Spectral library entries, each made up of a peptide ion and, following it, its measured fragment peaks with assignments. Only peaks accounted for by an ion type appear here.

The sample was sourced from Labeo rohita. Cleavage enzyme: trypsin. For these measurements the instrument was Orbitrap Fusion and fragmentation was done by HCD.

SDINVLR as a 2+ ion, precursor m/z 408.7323
158.092	12	y1-NH3
175.069	21	a2
175.117	63	y1
203.064	20	b2
271.174	16	y2-NH3
288.200	27	y2
327.199	6	int. INV
387.267	27	y3
484.283	14	y4-NH3
501.309	100	y4
614.392	58	y5
729.418	16	y6
Conf.: 0.99

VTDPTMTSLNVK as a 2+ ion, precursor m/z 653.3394
129.101	17	y1-H2O
130.085	8	y1-NH3
147.111	22	y1
171.111	10	int. PT-CO
173.127	57	a2
183.111	23	b2-H2O
185.090	10	int. DP-CO
199.106	13	int. PT
200.138	6	int. LN-CO
201.121	30	b2
213.085	7	int. DP
217.080	9	int. TD
228.133	8	int. LN
246.179	9	y2
296.120	8	int. TDP-H2O
298.137	26	b3-H2O
314.132	14	int. TDP
316.147	11	b3
360.220	13	y3
416.208	6	int. TSLN
438.231	10	y8-H2O^2
495.764	75	y9^2
553.279	6	y10^2
560.335	16	y5
661.381	43	y6
792.418	43	y7
893.464	42	y8
972.499	7	y9-H2O
990.518	100	y9
1105.543	51	y10
Conf.: 0.99

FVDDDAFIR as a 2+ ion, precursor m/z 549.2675
120.080	95	imm F
175.117	21	y1
219.147	63	a2
247.142	12	b2
288.201	5	y2
435.264	5	y3
506.305	19	y4
621.329	12	y5
736.356	15	y6
851.383	100	y7
950.452	15	y8
Conf.: 0.99